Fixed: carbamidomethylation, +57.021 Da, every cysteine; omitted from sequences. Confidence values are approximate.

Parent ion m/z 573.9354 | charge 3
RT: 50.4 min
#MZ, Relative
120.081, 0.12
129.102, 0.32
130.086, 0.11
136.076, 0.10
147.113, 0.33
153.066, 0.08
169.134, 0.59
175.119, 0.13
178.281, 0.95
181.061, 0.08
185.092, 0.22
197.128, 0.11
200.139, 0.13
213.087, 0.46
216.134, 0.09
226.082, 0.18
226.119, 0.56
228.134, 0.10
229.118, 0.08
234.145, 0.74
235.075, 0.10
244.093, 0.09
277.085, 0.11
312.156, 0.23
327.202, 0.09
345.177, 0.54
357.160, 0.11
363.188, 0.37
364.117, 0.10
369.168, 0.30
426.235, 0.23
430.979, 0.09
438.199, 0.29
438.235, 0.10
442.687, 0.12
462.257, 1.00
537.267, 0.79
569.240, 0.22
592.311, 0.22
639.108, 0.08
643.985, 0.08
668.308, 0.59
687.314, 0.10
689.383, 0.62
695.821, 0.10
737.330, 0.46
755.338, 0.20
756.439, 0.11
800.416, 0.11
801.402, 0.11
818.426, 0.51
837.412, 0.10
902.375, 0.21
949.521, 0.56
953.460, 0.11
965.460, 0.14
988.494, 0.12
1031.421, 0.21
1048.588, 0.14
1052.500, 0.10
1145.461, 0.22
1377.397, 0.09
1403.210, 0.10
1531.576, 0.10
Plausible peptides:
* VPDPQMSM[Oxidation]ENLVESK 75%
* PVDPQMSM[Oxidation]ENLVESK 20%
Fragment ions (best match):
  462.257 y4
  537.267 b5
  234.145 y2
  689.383 y6
  668.308 b6
  169.134 a2
  226.119 int(PQ)
  345.177 y3-H2O
  818.426 y7
  213.087 int(PD)
  737.330 b7-H2O
  363.188 y3
  147.113 y1
  129.102 y1-H2O
  438.199 int(PDPQ)
  312.156 b3
  185.092 int(PD-CO)
  1145.461 b10
  569.240 int(PDPQM)
  1031.421 b9
  902.375 b8
  755.338 b7
  226.082 int(EN-H2O)
  965.460 y8
  200.139 int(NL-CO)
  988.494 y9-CH4SO
  800.416 y7-H2O
  130.086 y1-NH3
  277.085 int(M[Oxidation]E)
  197.128 b2
  357.160 int(PQM)
  801.402 y7-NH3
  228.134 int(NL)
  235.075 int(SM[Oxidation])
  1052.500 y9
  695.821 y12-H2O^2
  364.117 int(SM[Oxidation]E)
  244.093 int(EN)
  216.134 y2-H2O
  327.202 int(NLV)
  229.118 int(VE)

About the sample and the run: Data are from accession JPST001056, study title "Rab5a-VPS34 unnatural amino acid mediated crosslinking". Sample: Homo sapiens. Sample details: material: SDS-PAGE gel band of crosslinked product (~126 kDa); treatment: crosslinking with Rab5a(Q79L)-GTP carrying BrCO6K at position 84; crosslinking partner: VPS34 complex II. Protease for the digest: trypsin. Instrument for these spectra: Orbitrap Fusion Lumos.